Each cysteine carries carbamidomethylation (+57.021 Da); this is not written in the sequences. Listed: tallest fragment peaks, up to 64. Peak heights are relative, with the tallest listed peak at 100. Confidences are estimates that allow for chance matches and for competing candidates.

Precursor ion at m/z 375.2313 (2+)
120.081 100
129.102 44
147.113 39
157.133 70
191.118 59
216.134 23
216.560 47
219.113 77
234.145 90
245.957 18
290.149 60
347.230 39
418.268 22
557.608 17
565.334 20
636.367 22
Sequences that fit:
1. LAFALSK [confident, 99%]
Theoretical neutral mass: 748.4483 Da; Matched intensity: 89%; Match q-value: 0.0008; Protein match: Tol-Pal system protein TolB (tolB, B4ESS4); Protein's organism: Proteus mirabilis; Neutral mass: 748.448 Da
Peak annotations: 147.113 y1+, 234.145 y2+, 347.230 y3+, 418.268 y4+, 565.334 y5+, 636.367 y6+, 129.102 y1-H2O+, 216.134 y2-H2O+, 157.133 a2+, 191.118 AF-CO internal, 219.113 AF internal, 290.149 AFA internal, 120.081 immonium F

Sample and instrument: The study covers Candida albicans and Proteus mirabilis HI4320. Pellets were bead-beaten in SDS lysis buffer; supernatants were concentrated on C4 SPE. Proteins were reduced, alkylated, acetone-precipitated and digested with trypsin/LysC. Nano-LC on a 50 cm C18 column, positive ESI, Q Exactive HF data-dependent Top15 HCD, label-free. Experimental condition: strain: HI4320; medium: KBM cell culture medium; treatment: none (unconditioned medium); time: 5 h. For digestion, trypsin was used. The data come from Q Exactive HF.